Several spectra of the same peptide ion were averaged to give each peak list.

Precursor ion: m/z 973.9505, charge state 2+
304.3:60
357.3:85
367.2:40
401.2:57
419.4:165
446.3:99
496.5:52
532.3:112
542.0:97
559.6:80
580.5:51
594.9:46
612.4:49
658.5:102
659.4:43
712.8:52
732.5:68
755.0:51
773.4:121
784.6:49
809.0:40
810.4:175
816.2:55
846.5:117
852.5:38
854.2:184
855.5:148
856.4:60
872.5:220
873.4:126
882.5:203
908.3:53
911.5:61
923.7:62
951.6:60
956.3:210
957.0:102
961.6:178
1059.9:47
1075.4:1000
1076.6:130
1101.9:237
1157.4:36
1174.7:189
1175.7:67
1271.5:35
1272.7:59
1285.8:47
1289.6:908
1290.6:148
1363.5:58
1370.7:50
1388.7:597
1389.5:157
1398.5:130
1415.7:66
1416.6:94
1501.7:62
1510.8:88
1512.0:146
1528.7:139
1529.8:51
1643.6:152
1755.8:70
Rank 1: SDNEIVDVNDNSIIDER
Est. probability: 0.99
Competing matches: -
PTMs: none; Elemental formula: C78H127N23O35; Calculated mass: 1945.8865 Da; From protein: Beige protein homolog 1 (lvs1, Q7LKZ7); Taxon: Schizosaccharomyces pombe
Assigned peaks:
304.3:60 (y2+)
357.3:85 (?)
367.2:40 (?)
401.2:57 (y3-H2O+)
419.4:165 (y3+)
446.3:99 (b4+)
496.5:52 (?)
532.3:112 (y4+)
542.0:97 (?)
559.6:80 (?)
580.5:51 (?)
594.9:46 (?)
612.4:49 (?)
658.5:102 (b6+)
659.4:43 (b6+ isotope)
712.8:52 (?)
732.5:68 (y6+)
755.0:51 (?)
773.4:121 (b7+)
784.6:49 (?)
809.0:40 (?)
810.4:175 (?)
816.2:55 (y14++)
846.5:117 (y7+)
852.5:38 (?)
854.2:184 (?)
855.5:148 (b8-NH3+)
856.4:60 (b8-NH3+ isotope)
872.5:220 (b8+)
873.4:126 (b8+ isotope)
882.5:203 (?)
908.3:53 (?)
911.5:61 (?)
923.7:62 (?)
951.6:60 (?)
956.3:210 (?)
957.0:102 (?)
961.6:178 (y8+)
1059.9:47 (?)
1075.4:1000 (y9+)
1076.6:130 (y9+ isotope)
1101.9:237 (?)
1157.4:36 (?)
1174.7:189 (y10+)
1175.7:67 (y10+ isotope)
1271.5:35 (?)
1272.7:59 (y11-NH3+)
1285.8:47 (?)
1289.6:908 (y11+)
1290.6:148 (y11+ isotope)
1363.5:58 (?)
1370.7:50 (y12-H2O+)
1388.7:597 (y12+)
1389.5:157 (y12+ isotope)
1398.5:130 (?)
1415.7:66 (b13+)
1416.6:94 (?)
1501.7:62 (y13+)
1510.8:88 (b14-H2O+)
1512.0:146 (?)
1528.7:139 (b14+)
1529.8:51 (b14+ isotope)
1643.6:152 (b15+)
1755.8:70 (b16-NH3+)

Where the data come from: The biological material was derived from Schizosaccharomyces pombe. Ions fragmented via CID. Fragments were measured at unit resolution, so match them within 0.5 m/z.